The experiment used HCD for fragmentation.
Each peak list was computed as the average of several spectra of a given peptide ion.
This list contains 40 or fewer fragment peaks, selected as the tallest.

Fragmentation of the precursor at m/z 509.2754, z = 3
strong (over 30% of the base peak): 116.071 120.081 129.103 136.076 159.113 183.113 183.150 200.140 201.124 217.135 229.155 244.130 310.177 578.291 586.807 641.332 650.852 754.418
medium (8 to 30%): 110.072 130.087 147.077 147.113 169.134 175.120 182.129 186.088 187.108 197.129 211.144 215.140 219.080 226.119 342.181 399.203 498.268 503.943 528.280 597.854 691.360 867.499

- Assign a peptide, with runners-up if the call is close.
  SVGVNAMILSMLYK [99%]

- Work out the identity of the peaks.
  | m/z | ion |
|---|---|
| 159.113 | a2 |
| 244.130 | b3 |
| 129.103 | y1-H2O |
| 136.076 | imm. Y |
| 641.332 | y5 |
| 754.418 | y6 |
| 310.177 | y2 |
| 867.499 | y7 |
| 147.113 | y1 |
| 187.108 | b2 |
| 130.087 | y1-NH3 |
| 528.280 | b6 |
| 147.077 | y2-NH3 2+ |
| 226.119 | b3-H2O |
| 342.181 | internal GVNA |

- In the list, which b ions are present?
  b2, b3 and b6.

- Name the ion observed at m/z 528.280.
  At m/z 528.280 the ion is b6, which denotes the first 6 residues (SVGVNA), charge 1+.